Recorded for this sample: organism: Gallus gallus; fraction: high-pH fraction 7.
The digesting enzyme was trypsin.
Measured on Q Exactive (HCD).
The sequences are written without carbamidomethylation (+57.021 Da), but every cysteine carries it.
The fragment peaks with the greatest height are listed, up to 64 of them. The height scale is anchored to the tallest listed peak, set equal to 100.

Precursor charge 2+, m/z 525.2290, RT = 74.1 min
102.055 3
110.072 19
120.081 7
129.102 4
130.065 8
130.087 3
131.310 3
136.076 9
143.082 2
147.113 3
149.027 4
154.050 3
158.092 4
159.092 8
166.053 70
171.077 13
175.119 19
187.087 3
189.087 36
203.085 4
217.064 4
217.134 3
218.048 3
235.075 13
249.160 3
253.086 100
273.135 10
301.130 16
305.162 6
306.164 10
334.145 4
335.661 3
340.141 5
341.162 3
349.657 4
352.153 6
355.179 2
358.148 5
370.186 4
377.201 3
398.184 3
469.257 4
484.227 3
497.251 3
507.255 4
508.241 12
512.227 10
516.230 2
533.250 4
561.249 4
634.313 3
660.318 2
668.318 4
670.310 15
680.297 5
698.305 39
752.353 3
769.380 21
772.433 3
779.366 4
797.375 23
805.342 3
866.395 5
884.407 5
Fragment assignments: 166.05 = y1, 253.09 = y2, 352.15 = y3, 301.13 = b2, 358.15 = b3, 512.23 = b5, 698.31 = b6, 349.66 = b6 2+, 797.38 = b7, 884.41 = b8, 102.06 = y1-CH4SO, 189.09 = y2-CH4SO, 235.08 = y2-H2O, 334.15 = y3-H2O, 340.14 = b3-H2O, 680.30 = b6-H2O, 779.37 = b7-H2O, 866.40 = b8-H2O, 273.14 = a2, 670.31 = a6, 769.38 = a7, 516.23 = parent-H2O 2+, 341.16 = PGW internal, 398.18 = GPGW internal, 110.07 = imm(H), 136.08 = imm(Y), 159.09 = imm(W)
Proposed peptide: HYGPGWVSM[Oxidation]
How sure: firm
Other candidates: none
PTMs: oxidation on M9; Monoisotopic mass: 1048.4437 Da; Explained intensity: 72%; Cleavages seen: 6 of 8; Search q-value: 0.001; Precursor neutral mass: 1048.443 Da; Residues the ladder does not order: H1-Y2, P4-G5